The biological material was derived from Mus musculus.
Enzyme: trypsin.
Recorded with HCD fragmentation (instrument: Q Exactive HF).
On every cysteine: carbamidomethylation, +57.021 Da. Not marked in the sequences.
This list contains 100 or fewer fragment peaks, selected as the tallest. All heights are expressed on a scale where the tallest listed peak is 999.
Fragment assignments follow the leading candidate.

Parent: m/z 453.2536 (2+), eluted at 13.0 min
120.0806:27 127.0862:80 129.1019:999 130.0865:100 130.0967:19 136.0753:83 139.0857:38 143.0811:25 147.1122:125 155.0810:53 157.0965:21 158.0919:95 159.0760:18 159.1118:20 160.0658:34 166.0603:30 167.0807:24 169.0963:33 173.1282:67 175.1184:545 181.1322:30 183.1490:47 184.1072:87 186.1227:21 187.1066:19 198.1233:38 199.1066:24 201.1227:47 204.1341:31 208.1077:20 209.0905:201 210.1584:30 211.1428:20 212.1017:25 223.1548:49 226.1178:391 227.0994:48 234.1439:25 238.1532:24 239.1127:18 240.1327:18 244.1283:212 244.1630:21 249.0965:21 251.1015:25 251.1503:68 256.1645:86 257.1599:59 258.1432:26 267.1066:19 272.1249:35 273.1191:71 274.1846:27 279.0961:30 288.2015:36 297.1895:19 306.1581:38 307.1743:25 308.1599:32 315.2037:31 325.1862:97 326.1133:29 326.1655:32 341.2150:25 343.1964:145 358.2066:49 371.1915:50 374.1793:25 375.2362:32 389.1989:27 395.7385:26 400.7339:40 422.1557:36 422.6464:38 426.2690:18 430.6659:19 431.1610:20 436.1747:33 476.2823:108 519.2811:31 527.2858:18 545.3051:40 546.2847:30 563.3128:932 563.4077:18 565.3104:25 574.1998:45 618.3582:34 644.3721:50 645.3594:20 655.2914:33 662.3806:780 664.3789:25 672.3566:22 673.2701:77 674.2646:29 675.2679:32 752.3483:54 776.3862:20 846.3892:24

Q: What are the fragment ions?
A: y5 563.31, y6 662.38, y1 175.12, b2-18 226.12, b2 244.13, b3 343.20, y4 476.28, b3-18 325.19, y1-17 158.09, int(TV-28) 173.13, y2-17 257.16, y6-18 644.37, y3-17 358.21, b2-17 227.10, int(TV) 201.12, y5-18 545.31, int(VS-18) 169.10, y3 375.24, a3 315.20, y5-17 546.28, y2 274.18, int(VSTT) 389.20, y7^2 395.74, int(VS-28) 159.11, y6-17 645.36, int(VS) 187.11

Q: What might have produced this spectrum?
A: DKVSTTVR - 99%

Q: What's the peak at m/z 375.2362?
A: The peak at m/z 375.2362 is y3: the last 3 residues (TVR), charge 1+.

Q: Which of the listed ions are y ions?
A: y1, y2, y3, y4, y5, y6 and y7.

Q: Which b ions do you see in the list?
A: b2 and b3.

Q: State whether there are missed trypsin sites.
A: The count is 1, after K2.